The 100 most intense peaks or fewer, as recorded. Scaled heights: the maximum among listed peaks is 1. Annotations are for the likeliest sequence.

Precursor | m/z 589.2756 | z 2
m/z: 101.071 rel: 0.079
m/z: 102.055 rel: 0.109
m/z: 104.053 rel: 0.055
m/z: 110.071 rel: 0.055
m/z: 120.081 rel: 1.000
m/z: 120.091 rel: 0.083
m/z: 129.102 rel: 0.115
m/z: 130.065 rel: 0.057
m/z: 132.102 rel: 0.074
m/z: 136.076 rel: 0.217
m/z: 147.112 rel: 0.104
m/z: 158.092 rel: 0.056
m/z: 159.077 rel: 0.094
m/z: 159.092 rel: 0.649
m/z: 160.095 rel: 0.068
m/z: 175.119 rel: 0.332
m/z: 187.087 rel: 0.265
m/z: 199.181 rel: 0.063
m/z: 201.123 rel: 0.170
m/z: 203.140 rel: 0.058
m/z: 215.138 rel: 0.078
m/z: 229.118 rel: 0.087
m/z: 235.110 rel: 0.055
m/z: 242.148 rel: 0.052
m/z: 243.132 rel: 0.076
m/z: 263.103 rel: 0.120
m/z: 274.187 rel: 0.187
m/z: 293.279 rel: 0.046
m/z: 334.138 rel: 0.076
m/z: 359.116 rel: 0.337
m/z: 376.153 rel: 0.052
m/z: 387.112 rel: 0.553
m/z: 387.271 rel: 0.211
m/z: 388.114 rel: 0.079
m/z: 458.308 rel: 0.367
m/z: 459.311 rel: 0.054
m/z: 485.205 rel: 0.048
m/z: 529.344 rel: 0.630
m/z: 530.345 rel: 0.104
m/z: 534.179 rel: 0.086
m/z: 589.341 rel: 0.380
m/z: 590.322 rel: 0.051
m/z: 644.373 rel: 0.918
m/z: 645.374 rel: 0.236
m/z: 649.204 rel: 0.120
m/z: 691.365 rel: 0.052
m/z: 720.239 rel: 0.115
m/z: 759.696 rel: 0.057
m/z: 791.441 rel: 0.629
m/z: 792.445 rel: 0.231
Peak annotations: [(175.119, "y1 +R"), (274.187, "y2 +V"), (387.271, "y3 +L"), (458.308, "y4 +A"), (529.344, "y5 +A"), (644.373, "y6 +D"), (791.441, "y7 +F"), (387.112, "b3 +C(pyrocam)GW"), (534.179, "b4 +F"), (649.204, "b5 +D"), (720.239, "b6 +A"), (158.092, "y1-17"), (359.116, "a3"), (263.103, "int. FD"), (334.138, "int. FDA"), (120.081, "imm F"), (159.092, "imm W"), (160.095, "imm W 13C"), (388.114, "b3 13C"), (459.311, "y4 13C"), (530.345, "y5 13C"), (645.374, "y6 13C"), (792.445, "y7 13C")]
Possible peptides: {"C(pyrocam)GWFDAALVR": "70%", "none of these": "30%"}
Measured neutral mass: 1176.537 Da

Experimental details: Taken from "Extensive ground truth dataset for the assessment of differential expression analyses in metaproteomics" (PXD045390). The digest was prepared with trypsin. Spectra from Orbitrap Exploris 480, fragmentation method HCD.